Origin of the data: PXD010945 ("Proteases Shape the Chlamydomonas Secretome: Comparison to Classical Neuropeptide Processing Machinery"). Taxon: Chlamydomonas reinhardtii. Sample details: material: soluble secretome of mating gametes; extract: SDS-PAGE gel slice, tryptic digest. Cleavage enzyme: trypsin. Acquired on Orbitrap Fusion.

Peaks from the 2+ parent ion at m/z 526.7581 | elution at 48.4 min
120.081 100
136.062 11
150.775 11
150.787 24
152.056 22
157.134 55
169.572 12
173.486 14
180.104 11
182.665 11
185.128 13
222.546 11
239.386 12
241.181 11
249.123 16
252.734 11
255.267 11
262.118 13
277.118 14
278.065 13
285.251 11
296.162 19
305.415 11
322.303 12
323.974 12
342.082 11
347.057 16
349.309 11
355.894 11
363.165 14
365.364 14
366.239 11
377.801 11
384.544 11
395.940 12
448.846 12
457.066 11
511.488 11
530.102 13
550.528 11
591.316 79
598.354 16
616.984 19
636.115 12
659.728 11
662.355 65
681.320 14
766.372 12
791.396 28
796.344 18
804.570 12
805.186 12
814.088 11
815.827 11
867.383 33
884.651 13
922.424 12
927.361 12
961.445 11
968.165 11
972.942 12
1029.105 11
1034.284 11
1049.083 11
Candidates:
#1 GGFEAPTM[Oxidation]VK, 0.65
#2 none of these, 0.35
Precursor neutral mass: 1051.502 Da
Matched peaks:
120.081 100 immonium F
136.062 11 ?
150.775 11 ?
150.787 24 ?
152.056 22 ?
157.134 55 ?
169.572 12 ?
173.486 14 ?
180.104 11 ?
182.665 11 ?
185.128 13 ?
222.546 11 ?
239.386 12 ?
241.181 11 ?
249.123 16 ?
252.734 11 ?
255.267 11 ?
262.118 13 b3
277.118 14 ?
278.065 13 ?
285.251 11 ?
296.162 19 y5^2
305.415 11 ?
322.303 12 ?
323.974 12 ?
342.082 11 ?
347.057 16 ?
349.309 11 ?
355.894 11 ?
363.165 14 ?
365.364 14 ?
366.239 11 ?
377.801 11 ?
384.544 11 ?
395.940 12 ?
448.846 12 ?
457.066 11 ?
511.488 11 ?
530.102 13 ?
550.528 11 ?
591.316 79 y5
598.354 16 y6-CH4SO
616.984 19 ?
636.115 12 ?
659.728 11 ?
662.355 65 y6
681.320 14 ?
766.372 12 ?
791.396 28 y7
796.344 18 ?
804.570 12 ?
805.186 12 ?
814.088 11 ?
815.827 11 ?
867.383 33 ?
884.651 13 ?
922.424 12 ?
927.361 12 ?
961.445 11 ?
968.165 11 ?
972.942 12 ?
1029.105 11 ?
1034.284 11 ?
1049.083 11 ?